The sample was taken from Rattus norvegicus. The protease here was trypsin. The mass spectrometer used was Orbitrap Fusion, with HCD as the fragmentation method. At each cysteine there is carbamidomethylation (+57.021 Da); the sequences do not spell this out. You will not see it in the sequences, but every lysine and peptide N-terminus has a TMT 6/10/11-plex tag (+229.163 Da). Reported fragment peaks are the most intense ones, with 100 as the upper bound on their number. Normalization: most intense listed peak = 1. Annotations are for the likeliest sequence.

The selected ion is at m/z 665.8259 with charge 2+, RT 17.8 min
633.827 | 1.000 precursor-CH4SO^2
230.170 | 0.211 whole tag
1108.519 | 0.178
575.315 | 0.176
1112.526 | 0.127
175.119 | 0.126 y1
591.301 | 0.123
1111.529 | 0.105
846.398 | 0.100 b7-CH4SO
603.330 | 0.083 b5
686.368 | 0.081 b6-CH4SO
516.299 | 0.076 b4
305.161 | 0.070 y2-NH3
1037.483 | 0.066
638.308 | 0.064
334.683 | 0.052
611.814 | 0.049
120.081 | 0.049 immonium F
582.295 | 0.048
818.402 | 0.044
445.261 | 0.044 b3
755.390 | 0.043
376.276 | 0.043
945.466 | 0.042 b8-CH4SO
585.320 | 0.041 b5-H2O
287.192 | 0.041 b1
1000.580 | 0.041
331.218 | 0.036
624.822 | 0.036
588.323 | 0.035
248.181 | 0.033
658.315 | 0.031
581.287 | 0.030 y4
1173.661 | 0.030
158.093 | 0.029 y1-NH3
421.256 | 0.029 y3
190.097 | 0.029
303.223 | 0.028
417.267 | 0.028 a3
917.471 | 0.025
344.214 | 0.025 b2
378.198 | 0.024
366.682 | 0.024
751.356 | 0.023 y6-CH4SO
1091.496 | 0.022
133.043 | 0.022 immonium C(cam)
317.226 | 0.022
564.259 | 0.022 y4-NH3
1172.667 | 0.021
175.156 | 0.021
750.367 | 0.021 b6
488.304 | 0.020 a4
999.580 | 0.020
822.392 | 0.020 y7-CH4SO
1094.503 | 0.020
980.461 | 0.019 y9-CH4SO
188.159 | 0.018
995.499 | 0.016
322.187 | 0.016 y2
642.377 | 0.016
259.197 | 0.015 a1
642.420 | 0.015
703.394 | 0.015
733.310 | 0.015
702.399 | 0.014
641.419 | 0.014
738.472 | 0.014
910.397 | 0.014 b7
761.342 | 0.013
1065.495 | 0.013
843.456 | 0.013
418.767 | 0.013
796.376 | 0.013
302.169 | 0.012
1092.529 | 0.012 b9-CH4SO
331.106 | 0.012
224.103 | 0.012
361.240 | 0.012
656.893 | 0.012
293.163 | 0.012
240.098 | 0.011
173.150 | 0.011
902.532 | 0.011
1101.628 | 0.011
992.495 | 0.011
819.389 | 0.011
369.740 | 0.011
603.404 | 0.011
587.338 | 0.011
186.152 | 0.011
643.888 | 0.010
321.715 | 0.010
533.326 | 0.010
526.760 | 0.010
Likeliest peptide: GGTASM[Oxidation]CVFR
Certainty: 99%
Elemental formula: C52[13C]4H92N15[15N]O17S2 | Monoisotopic mass: 1329.6372 Da | Mass error: +0.0 ppm | Share of listed intensity explained: 53% | Cleavages seen: 9 of 9 | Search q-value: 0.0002 | Taxon: Rattus norvegicus | Observed mass: 1329.637 Da | Residues whose order the peaks leave open: none